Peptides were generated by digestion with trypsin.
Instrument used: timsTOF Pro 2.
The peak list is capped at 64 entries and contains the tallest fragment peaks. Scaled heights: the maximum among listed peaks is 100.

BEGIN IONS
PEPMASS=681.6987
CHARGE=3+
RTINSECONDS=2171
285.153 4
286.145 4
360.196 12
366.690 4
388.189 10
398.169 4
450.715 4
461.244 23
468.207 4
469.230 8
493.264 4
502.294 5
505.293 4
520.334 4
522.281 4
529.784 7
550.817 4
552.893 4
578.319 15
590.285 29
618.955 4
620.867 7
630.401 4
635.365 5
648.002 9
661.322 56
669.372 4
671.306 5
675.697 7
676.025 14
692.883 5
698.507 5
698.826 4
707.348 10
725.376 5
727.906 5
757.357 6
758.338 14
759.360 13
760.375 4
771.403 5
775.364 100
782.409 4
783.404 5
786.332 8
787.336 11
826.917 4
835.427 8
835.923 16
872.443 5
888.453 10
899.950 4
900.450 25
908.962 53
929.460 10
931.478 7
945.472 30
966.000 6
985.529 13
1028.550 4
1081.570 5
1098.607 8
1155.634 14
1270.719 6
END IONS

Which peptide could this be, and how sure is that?
#1 LIFGAKPEELGINAETGQR, probability 0.99

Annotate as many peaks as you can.
775.36,y7
661.32,y6
908.96,y17^2+
945.47,y9
590.29,y5
900.45,y17-17^2+
461.24,y4
578.32,b11^2+
1155.63,b11
758.34,y7-17
676.03,precursor-17^3+
985.53,b9
360.20,y3
707.35,y13^2+
388.19,y7^2+
888.45,y8
835.43,y16^2+
469.23,internal PEEL
1098.61,b10
529.78,y10^2+
675.70,precursor-18^3+
757.36,y7-18
771.40,y14^2+
783.40,b15-17^2+
1081.57,b10-17
502.29,b5
286.15,y2-17
899.95,y17-18^2+
285.15,internal GIN
698.83,y13-17^2+
493.26,b9^2+
630.40,b6
826.92,y16-17^2+

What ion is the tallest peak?
That peak, m/z 775.364, is y7: the last 7 residues (NAETGQR), charge 1+.